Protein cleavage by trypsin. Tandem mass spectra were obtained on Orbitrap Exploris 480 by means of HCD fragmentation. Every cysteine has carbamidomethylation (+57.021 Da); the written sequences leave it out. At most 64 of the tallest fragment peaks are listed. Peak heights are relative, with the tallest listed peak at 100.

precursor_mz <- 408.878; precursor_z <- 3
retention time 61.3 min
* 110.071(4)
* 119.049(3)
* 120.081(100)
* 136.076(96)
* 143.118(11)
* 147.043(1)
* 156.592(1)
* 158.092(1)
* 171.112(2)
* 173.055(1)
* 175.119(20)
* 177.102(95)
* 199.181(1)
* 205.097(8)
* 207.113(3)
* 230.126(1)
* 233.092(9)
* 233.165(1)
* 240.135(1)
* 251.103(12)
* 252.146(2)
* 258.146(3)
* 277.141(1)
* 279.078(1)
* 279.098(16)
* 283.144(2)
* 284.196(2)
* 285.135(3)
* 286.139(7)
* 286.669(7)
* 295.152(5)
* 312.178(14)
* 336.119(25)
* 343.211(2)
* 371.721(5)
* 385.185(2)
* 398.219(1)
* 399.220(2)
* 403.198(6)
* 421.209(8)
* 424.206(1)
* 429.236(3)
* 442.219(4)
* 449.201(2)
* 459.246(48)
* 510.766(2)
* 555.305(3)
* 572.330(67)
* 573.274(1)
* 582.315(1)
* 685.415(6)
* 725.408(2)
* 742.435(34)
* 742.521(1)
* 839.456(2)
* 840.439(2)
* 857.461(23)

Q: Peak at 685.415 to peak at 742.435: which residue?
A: A residue mass of 57.021, that of glycine (G), matches the observed gap of 57.020.

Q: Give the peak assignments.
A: y1 175.119; y2 312.178; y2(2+) 156.592; y3 459.246; y3(2+) 230.126; y4 572.330; y4(2+) 286.669; y5 685.415; y5(2+) 343.211; y6 742.435; y6(2+) 371.721; y7 857.461; y7(2+) 429.236; y8(2+) 510.766; b2 205.097; y1-NH3 158.092; y2-NH3 295.152; y3-NH3 442.219; y4-NH3 555.305; y6-NH3 725.408; y7-H2O 839.456; y7-NH3 840.439; a2 177.102; precursor-NH3(3+) 403.198; GI-CO internal 143.118; GI internal 171.112; DG internal 173.055; YD-CO internal 251.103; YD internal 279.098; GII internal 284.196; FH internal 285.135; DGI internal 286.139; YDG internal 336.119; IFH internal 398.219; DGII internal 399.220; YDGI internal 449.201; imm. H 110.071; imm. F 120.081; imm. Y 136.076

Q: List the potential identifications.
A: {"GFYDGIIFHR": "confident"}

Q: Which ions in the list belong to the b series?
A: b2.